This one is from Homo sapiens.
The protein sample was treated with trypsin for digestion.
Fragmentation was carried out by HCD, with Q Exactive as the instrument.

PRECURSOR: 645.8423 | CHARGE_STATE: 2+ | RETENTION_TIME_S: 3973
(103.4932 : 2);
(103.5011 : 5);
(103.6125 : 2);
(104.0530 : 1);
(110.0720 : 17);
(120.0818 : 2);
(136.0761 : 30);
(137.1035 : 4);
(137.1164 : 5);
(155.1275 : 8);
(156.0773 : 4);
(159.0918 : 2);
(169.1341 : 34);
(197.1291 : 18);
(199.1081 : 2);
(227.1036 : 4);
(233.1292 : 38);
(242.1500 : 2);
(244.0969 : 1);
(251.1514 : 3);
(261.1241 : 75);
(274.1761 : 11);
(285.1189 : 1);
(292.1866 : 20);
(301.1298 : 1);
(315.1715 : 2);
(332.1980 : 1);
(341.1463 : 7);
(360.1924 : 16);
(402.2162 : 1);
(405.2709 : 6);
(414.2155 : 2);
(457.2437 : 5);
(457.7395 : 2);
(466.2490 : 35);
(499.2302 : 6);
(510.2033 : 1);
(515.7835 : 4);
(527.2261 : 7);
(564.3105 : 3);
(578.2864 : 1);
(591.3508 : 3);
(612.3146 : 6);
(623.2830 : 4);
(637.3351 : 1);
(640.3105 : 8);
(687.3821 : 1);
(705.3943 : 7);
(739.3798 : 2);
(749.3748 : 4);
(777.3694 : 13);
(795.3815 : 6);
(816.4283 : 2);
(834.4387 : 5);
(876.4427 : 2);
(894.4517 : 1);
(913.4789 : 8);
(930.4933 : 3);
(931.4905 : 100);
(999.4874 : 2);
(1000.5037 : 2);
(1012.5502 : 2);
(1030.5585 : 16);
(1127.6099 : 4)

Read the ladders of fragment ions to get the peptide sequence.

Neutral mass 1289.670 Da (precursor m/z 645.8423, 2+).

Here is the y series, read from the C-terminus and starting from water plus a proton (19.018):
y1 155.1275: +136.1097 = K(+8.01)
y2 292.1866: +137.0591 = H
y3 405.2709: +113.0843 = L/I
y4 591.3508: +186.0799 = W
y5 705.3943: +114.0435 = N
y6 834.4387: +129.0444 = E
y7 931.4905: +97.0518 = P
y8 1030.5585: +99.0680 = V
y9 1127.6099: +97.0514 = P
Beyond the last y ion, up to the whole peptide (MH+): 163.07 = Y

From the N-terminus, the b series, with one proton (1.007) as its origin:
b2 261.1241: +260.1168 = a gap that may be L/I + M(+15.99), or P + Y (this step gives no order)
b3 360.1924: +99.0683 = V
b4 457.2437: +97.0513 = P
b ion 999.4874: +542.2437 = residues not identified by this step
From the final b ion to the whole peptide (MH+ minus water): 273.18 = residues not identified by this step

The peptide comes out as YPVPENWLHK[+8.0142], calculated mass 1289.665 Da. The steps do not tell L from I, so the letters chosen there are not shown by the ladders.

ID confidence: 0.99
Fragment ions: {"110.07": "H immonium", "136.08": "Y immonium", "137.12": "y1-H2O", "155.13": "y1", "159.09": "W immonium", "169.13": "internal PV-CO", "197.13": "internal PV", "199.11": "internal PE-CO", "227.10": "internal PE", "233.13": "a2", "251.15": "internal LH", "261.12": "b2", "274.18": "y2-H2O", "292.19": "y2", "301.13": "internal NW", "332.20": "a3", "341.15": "internal PEN", "360.19": "b3", "405.27": "y3", "414.22": "internal NWL", "457.24": "b4", "457.74": "y7-NH3²⁺", "466.25": "y7²⁺", "515.78": "y8²⁺", "527.23": "internal PENW", "564.31": "y9²⁺", "591.35": "y4", "640.31": "internal PENWL", "705.39": "y5", "777.37": "internal PENWLH", "816.43": "y6-H2O", "834.44": "y6", "913.48": "y7-H2O", "931.49": "y7", "999.49": "b8", "1012.55": "y8-H2O", "1030.56": "y8", "1127.61": "y9"}